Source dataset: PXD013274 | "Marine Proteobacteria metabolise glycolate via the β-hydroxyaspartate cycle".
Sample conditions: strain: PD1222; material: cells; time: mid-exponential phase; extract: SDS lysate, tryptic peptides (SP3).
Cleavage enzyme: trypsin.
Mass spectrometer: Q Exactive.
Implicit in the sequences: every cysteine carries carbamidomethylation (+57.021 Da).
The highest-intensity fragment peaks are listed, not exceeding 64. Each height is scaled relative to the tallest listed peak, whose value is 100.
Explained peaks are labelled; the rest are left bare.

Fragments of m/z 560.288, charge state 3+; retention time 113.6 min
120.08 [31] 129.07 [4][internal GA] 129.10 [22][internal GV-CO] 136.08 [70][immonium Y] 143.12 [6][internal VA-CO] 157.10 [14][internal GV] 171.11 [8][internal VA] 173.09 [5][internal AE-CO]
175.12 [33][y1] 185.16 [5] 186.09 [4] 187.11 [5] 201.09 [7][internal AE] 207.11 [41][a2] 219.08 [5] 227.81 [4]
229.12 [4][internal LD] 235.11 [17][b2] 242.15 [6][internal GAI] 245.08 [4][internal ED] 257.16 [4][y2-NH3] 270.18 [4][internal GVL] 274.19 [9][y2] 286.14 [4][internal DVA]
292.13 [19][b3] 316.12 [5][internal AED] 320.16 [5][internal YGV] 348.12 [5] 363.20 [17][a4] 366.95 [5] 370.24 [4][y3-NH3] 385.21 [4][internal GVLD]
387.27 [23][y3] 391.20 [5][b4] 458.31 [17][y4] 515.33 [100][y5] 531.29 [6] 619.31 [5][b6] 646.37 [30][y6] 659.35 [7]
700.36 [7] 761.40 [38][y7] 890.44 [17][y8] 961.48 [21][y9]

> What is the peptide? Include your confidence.
AYGVLDVAEDMGAIVR - confident

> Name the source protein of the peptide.
UTP--glucose-1-phosphate uridylyltransferase (Pden_2297, A1B4E4), residues 171 to 186.